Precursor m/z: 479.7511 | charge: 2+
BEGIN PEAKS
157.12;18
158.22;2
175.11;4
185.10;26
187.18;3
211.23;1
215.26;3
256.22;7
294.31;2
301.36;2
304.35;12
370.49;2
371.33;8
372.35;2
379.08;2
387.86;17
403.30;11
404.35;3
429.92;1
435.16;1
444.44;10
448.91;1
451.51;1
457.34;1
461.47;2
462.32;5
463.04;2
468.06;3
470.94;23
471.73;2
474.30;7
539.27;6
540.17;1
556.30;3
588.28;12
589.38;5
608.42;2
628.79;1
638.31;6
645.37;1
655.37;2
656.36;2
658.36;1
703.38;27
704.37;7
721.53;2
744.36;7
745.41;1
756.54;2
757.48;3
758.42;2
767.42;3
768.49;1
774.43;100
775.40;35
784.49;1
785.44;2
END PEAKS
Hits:
  ALADNAVER | 99%
PTMs: none | Calculated mass: 957.4880 Da | Error: -0.3 ppm | Cleavages seen: 8 of 8
Explained peaks:
ion	m/z
y1-H2O or a2	157.12
y1	175.11
b2	185.10
b3	256.22
y2	304.35
b4	371.33
b4 13C	372.35
y7++	387.86
y3	403.30
y3 13C	404.35
y8++	444.44
precursor-H2O++	470.94
y4	474.30
b6-NH3	539.27
b6-NH3 13C	540.17
b6	556.30
y5	588.28
y5 13C	589.38
b7-NH3	638.31
b7	655.37
y6	703.38
y6 13C	704.37
y7-NH3	757.48
y7-NH3 13C	758.42
b8-NH3	767.42
b8-NH3 13C	768.49
y7	774.43
y7 13C	775.40

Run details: The study covers Bathymodiolus thermophilus and Bathymodiolus azoricus. The sample: material: gill tissue. Proteins were proteolysed with trypsin. Fragments were measured at unit resolution, so match them within 0.5 m/z.